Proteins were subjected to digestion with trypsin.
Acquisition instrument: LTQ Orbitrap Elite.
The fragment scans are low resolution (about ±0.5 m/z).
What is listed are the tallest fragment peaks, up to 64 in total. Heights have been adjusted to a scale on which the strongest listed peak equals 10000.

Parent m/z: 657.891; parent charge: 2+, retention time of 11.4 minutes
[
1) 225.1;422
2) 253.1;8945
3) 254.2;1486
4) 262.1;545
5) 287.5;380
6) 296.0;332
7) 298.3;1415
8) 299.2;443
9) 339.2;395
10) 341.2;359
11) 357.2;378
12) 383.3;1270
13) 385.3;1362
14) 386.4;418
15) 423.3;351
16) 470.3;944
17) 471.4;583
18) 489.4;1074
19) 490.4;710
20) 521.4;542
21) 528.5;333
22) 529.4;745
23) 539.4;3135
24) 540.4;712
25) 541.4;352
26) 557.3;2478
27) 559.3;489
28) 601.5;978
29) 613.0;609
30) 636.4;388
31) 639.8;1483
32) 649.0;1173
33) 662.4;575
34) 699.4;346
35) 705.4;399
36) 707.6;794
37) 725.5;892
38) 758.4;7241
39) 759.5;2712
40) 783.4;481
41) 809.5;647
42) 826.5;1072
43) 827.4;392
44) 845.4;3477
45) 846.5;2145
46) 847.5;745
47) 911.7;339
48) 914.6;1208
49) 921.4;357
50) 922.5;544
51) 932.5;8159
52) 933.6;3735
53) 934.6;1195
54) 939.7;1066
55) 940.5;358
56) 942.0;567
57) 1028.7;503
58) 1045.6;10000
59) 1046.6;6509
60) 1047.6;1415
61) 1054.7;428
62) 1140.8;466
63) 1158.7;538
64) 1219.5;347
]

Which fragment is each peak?
758.4: y6, 845.4: y7, 423.3: y7++, 1045.6: y9, 1158.7: y10, 470.3: b4, 557.3: b5, 914.6: b8, 383.3: y3-H2O, 1028.7: y9-NH3, 253.1: b2-NH3, 539.4: b5-H2O, 341.2: a3, 649.0: precursor-H2O++, 759.5: y6 isotope, 846.5: y7 isotope, 1046.6: y9 isotope

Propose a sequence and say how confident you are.
RIVTSEEVIIR
Confidence in the match: firm, 98%

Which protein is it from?
Neuroplastin (Nptn, P97546), residues 149 to 159.